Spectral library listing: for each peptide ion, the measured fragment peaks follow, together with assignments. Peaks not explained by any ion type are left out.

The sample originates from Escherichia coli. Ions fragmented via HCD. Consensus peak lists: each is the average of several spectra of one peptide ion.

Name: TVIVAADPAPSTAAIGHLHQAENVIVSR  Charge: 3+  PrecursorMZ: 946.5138
173.128 28 a2
175.119 7 y1
201.123 51 b2
258.109 5 AAD internal
262.152 5 y2
284.197 7 IVA internal
314.207 43 b3
361.219 4 y3
413.276 12 b4
466.306 4 b5-H2O
474.306 5 y4
484.315 5 b5
687.419 6 y6
822.455 4 y15++
887.495 5 y8
992.028 4 y19-NH3++
1015.557 7 y9
1036.054 6 y20++
1075.579 5 y21-H2O++
1076.067 8 b22++
1084.584 100 y21++
1142.106 12 y22++
1152.611 13 y10
1177.629 10 y23++
1178.111 11 y23++ 13C
1213.137 14 y24++
1262.665 8 y25++
1402.774 6 y12
1459.781 13 y13
1572.865 4 b17
Confidence: secure

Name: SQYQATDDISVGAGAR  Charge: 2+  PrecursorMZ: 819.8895
101.071 12 immonium Q
136.076 44 immonium Y
175.119 26 y1
199.072 9 b2-NH3
201.124 6 IS internal
216.098 100 b2
303.177 8 y3
374.215 6 y4
379.162 15 b3
431.236 19 y5
530.305 8 y6
617.337 23 y7
730.420 30 y8
845.450 21 y9
960.476 20 y10
1061.527 30 y11
1132.559 41 y12
1260.625 13 y13
Confidence: secure

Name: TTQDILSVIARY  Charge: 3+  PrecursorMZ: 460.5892
101.072 12 immonium Q
136.077 20 immonium Y
175.108 30 a2
203.104 9 b2
261.657 8 y4++
345.143 10 TQD internal
357.180 8 QDI internal
409.223 59 y3
446.191 36 b4
522.307 100 y4
531.279 11 a5
541.264 11 b5-H2O
559.276 17 b5
621.376 27 y5
708.409 67 y6
804.471 11 y7-NH3
821.492 8 y7
Confidence: secure